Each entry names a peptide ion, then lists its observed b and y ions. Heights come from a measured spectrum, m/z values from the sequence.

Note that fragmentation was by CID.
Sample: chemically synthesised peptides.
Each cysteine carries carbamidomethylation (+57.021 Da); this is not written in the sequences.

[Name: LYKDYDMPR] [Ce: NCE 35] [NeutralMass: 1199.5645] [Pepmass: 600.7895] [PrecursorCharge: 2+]
mz  Relative (%)  ion
175.1190  4.0  y1
272.1717  7.0  y2
277.1547  6.0  b2
342.1736  2.0  b5²⁺
399.6871  1.0  b6²⁺
403.2122  59.0  y3
405.2496  4.0  b3
462.7158  100.0  y7²⁺
513.7337  2.0  b8²⁺
518.2391  11.0  y4
520.2766  19.0  b4
544.2475  31.0  y8²⁺
681.3025  33.0  y5
683.3399  7.0  b5
796.3294  83.0  y6
798.3668  53.0  b6
924.4244  36.0  y7
929.4073  7.0  b7
1026.4601  2.0  b8
1087.4877  2.0  y8

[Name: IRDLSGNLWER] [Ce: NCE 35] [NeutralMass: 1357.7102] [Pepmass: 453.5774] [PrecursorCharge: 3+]
mz  Relative (%)  ion
175.1190  4.0  y1
245.6241  9.0  y3²⁺
270.1924  1.0  b2
293.1714  5.0  b5²⁺
302.1661  14.0  y4²⁺
304.1616  43.0  y2
359.1876  6.0  y5²⁺
378.7036  9.0  b7²⁺
387.6983  5.0  y6²⁺
431.2143  2.0  y7²⁺
435.2456  82.0  b8²⁺
490.2408  100.0  y3
498.3035  4.0  b4
528.2853  9.0  b9²⁺
585.3355  8.0  b5
592.8066  3.0  b10²⁺
603.3250  12.0  y4
642.3569  5.0  b6
717.3679  2.0  y5
756.3999  18.0  b7
774.3893  1.0  y6
869.4839  6.0  b8

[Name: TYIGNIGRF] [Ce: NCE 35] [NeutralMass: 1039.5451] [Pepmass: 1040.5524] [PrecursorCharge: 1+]
mz  Relative (%)  ion
378.2024  2.0  b3
379.2088  11.0  y3
435.2238  2.0  b4
492.2929  14.0  y4
549.2667  13.0  b5
606.3358  4.0  y5
662.3508  17.0  b6
663.3573  12.0  y6
719.3723  3.0  b7
776.4413  15.0  y7
875.4734  100.0  b8
939.5047  16.0  y8

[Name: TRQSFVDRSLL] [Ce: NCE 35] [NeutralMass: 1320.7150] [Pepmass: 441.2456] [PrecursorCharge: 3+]
mz  Relative (%)  ion
132.1019  4.0  y1
245.1860  1.0  y2
302.1767  15.0  y5²⁺
310.6612  21.0  b5²⁺
332.2180  1.0  y3
351.7109  35.0  y6²⁺
360.1954  41.0  b6²⁺
386.2146  2.0  b3
417.7089  4.0  b7²⁺
425.2451  3.0  y7²⁺
473.2467  4.0  b4
488.3191  2.0  y4
495.7594  5.0  b8²⁺
539.2755  7.0  b9²⁺
595.8174  100.0  b10²⁺
603.3461  45.0  y5
620.3151  18.0  b5
702.4145  27.0  y6

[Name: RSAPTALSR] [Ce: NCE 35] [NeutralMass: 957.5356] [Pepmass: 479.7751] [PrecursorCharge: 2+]
mz  Relative (%)  ion
175.1190  58.8  y1
244.1404  11.8  b2
262.1510  11.8  y2
315.1775  17.7  b3
322.6899  11.8  y6²⁺
358.2085  11.8  y7²⁺
375.2350  5.9  y3
392.7192  17.7  b8²⁺
446.2722  5.9  y4
513.2780  17.7  b5
584.3151  64.7  b6
644.3726  47.1  y6
697.3992  82.4  b7
715.4097  47.1  y7
784.4312  76.5  b8
802.4418  100.0  y8

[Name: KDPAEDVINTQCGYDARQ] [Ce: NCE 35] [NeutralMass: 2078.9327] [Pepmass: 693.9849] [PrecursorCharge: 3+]
mz  Relative (%)  ion
244.1292  3.0  b2
245.1244  1.0  y4²⁺
303.1775  12.0  y2
326.6561  2.0  y5²⁺
328.6479  1.0  b6²⁺
355.1668  1.0  y6²⁺
374.2146  22.0  y3
378.1821  2.0  b7²⁺
412.2191  2.0  b4
435.1822  22.0  y7²⁺
489.2416  35.0  y4
491.7456  4.0  b9²⁺
499.2114  10.0  y8²⁺
541.2617  18.0  b5
542.2695  29.0  b10²⁺
549.7353  20.0  y9²⁺
606.2988  56.0  b11²⁺
652.3049  19.0  y5
656.2886  11.0  b6
663.2988  24.0  y11²⁺
686.3141  14.0  b12²⁺
709.3264  60.0  y6
712.8330  4.0  y12²⁺
714.8248  8.0  b13²⁺
755.3570  28.0  b7
770.3464  6.0  y13²⁺
796.3565  22.0  b14²⁺
834.8677  2.0  y14²⁺
853.8699  26.0  b15²⁺
868.4411  43.0  b8
869.3571  94.0  y7
870.3863  30.0  y15²⁺
889.3885  17.0  b16²⁺
918.9127  25.0  y16²⁺
967.4391  100.0  b17²⁺
976.4261  4.0  y17²⁺
982.4840  22.0  b9
997.4156  12.0  y8
1083.5317  8.0  b10
1098.4633  6.0  y9
1211.5902  9.0  b11
1212.5062  11.0  y10

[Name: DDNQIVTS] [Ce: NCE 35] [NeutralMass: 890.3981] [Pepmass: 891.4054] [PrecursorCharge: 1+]
mz  Relative (%)  ion
473.1627  5.0  b4
586.2467  32.0  b5
685.3151  43.0  b6
786.3629  100.0  b7